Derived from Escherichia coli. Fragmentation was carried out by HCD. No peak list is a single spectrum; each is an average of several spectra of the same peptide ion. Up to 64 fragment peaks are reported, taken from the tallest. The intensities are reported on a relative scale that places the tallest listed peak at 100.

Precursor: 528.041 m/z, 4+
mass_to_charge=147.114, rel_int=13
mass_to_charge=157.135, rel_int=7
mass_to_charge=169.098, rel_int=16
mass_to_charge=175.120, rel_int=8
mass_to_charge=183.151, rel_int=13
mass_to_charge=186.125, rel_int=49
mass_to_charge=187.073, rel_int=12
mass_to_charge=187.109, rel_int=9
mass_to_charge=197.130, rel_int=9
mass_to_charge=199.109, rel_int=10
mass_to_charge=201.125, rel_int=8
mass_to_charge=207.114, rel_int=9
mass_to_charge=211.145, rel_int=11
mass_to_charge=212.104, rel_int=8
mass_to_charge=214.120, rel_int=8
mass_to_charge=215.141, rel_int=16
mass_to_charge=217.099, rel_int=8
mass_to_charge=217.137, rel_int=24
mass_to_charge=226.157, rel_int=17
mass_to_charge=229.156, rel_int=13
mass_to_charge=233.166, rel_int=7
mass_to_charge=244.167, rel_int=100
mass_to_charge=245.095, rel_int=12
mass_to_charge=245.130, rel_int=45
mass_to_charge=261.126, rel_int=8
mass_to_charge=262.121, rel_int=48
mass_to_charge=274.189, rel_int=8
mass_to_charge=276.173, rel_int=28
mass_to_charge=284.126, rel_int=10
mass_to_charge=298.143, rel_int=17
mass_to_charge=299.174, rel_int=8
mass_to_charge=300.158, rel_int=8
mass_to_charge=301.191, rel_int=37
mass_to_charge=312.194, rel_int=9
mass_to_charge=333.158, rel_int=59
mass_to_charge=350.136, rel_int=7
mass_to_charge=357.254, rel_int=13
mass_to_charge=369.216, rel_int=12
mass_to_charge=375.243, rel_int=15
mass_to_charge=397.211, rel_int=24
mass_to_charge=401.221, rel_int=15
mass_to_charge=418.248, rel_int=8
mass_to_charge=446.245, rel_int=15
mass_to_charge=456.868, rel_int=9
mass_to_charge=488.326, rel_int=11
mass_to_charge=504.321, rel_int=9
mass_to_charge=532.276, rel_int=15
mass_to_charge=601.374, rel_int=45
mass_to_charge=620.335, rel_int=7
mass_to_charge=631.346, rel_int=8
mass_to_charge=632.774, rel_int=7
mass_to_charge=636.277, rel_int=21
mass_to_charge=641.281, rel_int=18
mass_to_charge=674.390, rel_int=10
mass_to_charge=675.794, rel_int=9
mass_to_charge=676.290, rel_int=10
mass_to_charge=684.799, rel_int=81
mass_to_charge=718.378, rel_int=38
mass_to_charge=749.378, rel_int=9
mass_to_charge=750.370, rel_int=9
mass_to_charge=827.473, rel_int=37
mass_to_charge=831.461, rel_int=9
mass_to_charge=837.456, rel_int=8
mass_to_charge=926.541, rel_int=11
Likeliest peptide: FNALYGEIFKVPEPFIPK
Certainty: very high, 99%
PTMs: none
Formula: C105H153N21O25
Calculated monoisotopic mass: 2108.1346 Da
Intensity explained: 41%
Source protein: Tryptophan--tRNA ligase (trpS, P00954)
Protein's organism: Escherichia coli
Order not shown by the fragments: F1-N2, Y5-K10, P12-E13
Peaks accounted for:
mass_to_charge=147.114, rel_int=13, ion=y1
mass_to_charge=157.135, rel_int=7, ion=unassigned
mass_to_charge=169.098, rel_int=16, ion=unassigned
mass_to_charge=175.120, rel_int=8, ion=unassigned
mass_to_charge=183.151, rel_int=13, ion=unassigned
mass_to_charge=186.125, rel_int=49, ion=unassigned
mass_to_charge=187.073, rel_int=12, ion=unassigned
mass_to_charge=187.109, rel_int=9, ion=unassigned
mass_to_charge=197.130, rel_int=9, ion=unassigned
mass_to_charge=199.109, rel_int=10, ion=unassigned
mass_to_charge=201.125, rel_int=8, ion=unassigned
mass_to_charge=207.114, rel_int=9, ion=unassigned
mass_to_charge=211.145, rel_int=11, ion=unassigned
mass_to_charge=212.104, rel_int=8, ion=unassigned
mass_to_charge=214.120, rel_int=8, ion=unassigned
mass_to_charge=215.141, rel_int=16, ion=unassigned
mass_to_charge=217.099, rel_int=8, ion=unassigned
mass_to_charge=217.137, rel_int=24, ion=unassigned
mass_to_charge=226.157, rel_int=17, ion=y2-H2O
mass_to_charge=229.156, rel_int=13, ion=unassigned
mass_to_charge=233.166, rel_int=7, ion=unassigned
mass_to_charge=244.167, rel_int=100, ion=y2
mass_to_charge=245.095, rel_int=12, ion=b2-NH3
mass_to_charge=245.130, rel_int=45, ion=unassigned
mass_to_charge=261.126, rel_int=8, ion=unassigned
mass_to_charge=262.121, rel_int=48, ion=b2
mass_to_charge=274.189, rel_int=8, ion=unassigned
mass_to_charge=276.173, rel_int=28, ion=unassigned
mass_to_charge=284.126, rel_int=10, ion=unassigned
mass_to_charge=298.143, rel_int=17, ion=unassigned
mass_to_charge=299.174, rel_int=8, ion=int(NAL)
mass_to_charge=300.158, rel_int=8, ion=int(GEI)
mass_to_charge=301.191, rel_int=37, ion=y5++
mass_to_charge=312.194, rel_int=9, ion=unassigned
mass_to_charge=333.158, rel_int=59, ion=b3
mass_to_charge=350.136, rel_int=7, ion=int(YGE)
mass_to_charge=357.254, rel_int=13, ion=y3
mass_to_charge=369.216, rel_int=12, ion=unassigned
mass_to_charge=375.243, rel_int=15, ion=int(FKV)
mass_to_charge=397.211, rel_int=24, ion=unassigned
mass_to_charge=401.221, rel_int=15, ion=unassigned
mass_to_charge=418.248, rel_int=8, ion=a4
mass_to_charge=446.245, rel_int=15, ion=b4
mass_to_charge=456.868, rel_int=9, ion=unassigned
mass_to_charge=488.326, rel_int=11, ion=int(IFKV)
mass_to_charge=504.321, rel_int=9, ion=y4
mass_to_charge=532.276, rel_int=15, ion=unassigned
mass_to_charge=601.374, rel_int=45, ion=y5
mass_to_charge=620.335, rel_int=7, ion=unassigned
mass_to_charge=631.346, rel_int=8, ion=unassigned
mass_to_charge=632.774, rel_int=7, ion=unassigned
mass_to_charge=636.277, rel_int=21, ion=unassigned
mass_to_charge=641.281, rel_int=18, ion=unassigned
mass_to_charge=674.390, rel_int=10, ion=unassigned
mass_to_charge=675.794, rel_int=9, ion=unassigned
mass_to_charge=676.290, rel_int=10, ion=unassigned
mass_to_charge=684.799, rel_int=81, ion=unassigned
mass_to_charge=718.378, rel_int=38, ion=unassigned
mass_to_charge=749.378, rel_int=9, ion=unassigned
mass_to_charge=750.370, rel_int=9, ion=unassigned
mass_to_charge=827.473, rel_int=37, ion=y7
mass_to_charge=831.461, rel_int=9, ion=unassigned
mass_to_charge=837.456, rel_int=8, ion=unassigned
mass_to_charge=926.541, rel_int=11, ion=y8